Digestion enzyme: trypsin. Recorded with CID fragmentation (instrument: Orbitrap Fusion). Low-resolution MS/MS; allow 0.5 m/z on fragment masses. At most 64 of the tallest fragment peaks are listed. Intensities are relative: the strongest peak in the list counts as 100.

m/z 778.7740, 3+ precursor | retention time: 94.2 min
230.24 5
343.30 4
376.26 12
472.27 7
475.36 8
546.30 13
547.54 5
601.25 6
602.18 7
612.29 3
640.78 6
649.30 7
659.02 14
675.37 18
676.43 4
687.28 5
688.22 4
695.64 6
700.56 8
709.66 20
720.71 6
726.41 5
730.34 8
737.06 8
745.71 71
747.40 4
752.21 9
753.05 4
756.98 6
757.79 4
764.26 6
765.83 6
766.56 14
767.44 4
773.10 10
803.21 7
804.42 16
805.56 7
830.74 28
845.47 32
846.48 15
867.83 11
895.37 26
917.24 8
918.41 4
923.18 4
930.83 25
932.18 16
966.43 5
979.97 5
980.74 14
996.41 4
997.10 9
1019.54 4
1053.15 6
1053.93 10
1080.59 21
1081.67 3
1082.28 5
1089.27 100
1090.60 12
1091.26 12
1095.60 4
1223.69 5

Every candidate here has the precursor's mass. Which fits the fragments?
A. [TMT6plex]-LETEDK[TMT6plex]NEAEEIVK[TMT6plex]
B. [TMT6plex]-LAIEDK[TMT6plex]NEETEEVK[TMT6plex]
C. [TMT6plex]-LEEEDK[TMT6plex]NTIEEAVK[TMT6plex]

Option C: [TMT6plex]-LEEEDK[TMT6plex]NTIEEAVK[TMT6plex]. Matched fragment ions of the b and y series: 11 for A, 7 for B and 24 for C.

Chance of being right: 99%
Peaks accounted for:
376.26: y1
475.36: y2
546.30: y3
675.37: y4
804.42: y5
745.71: y9^2+
867.83: y11^2+
932.18: y12^2+
996.41: y13^2+
343.30: b1
472.27: b2
601.25: b3
730.34: b4
845.47: b5
659.02: b7^2+
709.66: b8^2+
765.83: b9^2+
830.74: b10^2+
895.37: b11^2+
930.83: b12^2+
979.97: b13^2+
773.10: prec-H2O^3+
676.43: y4 iso1
805.56: y5 iso1
846.48: b5 iso1